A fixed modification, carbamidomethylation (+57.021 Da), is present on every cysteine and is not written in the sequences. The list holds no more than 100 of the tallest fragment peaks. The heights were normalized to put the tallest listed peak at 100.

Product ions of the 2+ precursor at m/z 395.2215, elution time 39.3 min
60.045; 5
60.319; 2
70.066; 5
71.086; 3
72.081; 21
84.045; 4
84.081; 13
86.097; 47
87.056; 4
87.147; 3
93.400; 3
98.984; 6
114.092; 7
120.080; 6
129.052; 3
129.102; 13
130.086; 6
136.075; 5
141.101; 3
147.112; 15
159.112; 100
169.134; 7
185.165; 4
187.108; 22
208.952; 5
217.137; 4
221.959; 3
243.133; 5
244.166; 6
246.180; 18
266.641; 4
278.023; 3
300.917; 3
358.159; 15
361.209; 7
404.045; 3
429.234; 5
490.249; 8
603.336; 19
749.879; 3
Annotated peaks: 147.112 is y1 +K; 246.180 is y2 +V; 361.209 is y3 +D; 490.249 is y4 +E; 603.336 is y5 +I; 187.108 is b2 +SV; 429.234 is b4 +IE; 129.102 is y1-H2O; 130.086 is y1-NH3; 60.045 is a1; 159.112 is a2; 243.133 is int. IE; 358.159 is int. IED; 72.081 is imm. V; 84.045 is imm. E-H2O; 84.081 is imm. K-NH3; 86.097 is imm. L/I
Assignment: SVIEDVK
Confidence: 0.99
Next best: nothing close
Modifications: none | Formula: C34H60N8O13 | Precursor error: +0.6 ppm | From protein: Component of the GerA germination receptor (BATR1942_14445, A0ABN3ZDU7) | Location: 186-192 | Organism: Bacillus atrophaeus | Observed mass: 788.428 Da | Order not shown by the fragments: S1-V2

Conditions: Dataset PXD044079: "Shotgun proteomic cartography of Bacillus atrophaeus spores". The material is from Bacillus atrophaeus ATCC 9372. Sample conditions: strain: ATCC 9372; material: spores; extract: SDS-PAGE single band, trypsin digest. Digestion of the proteins employed trypsin. Source instrument: Q Exactive HF.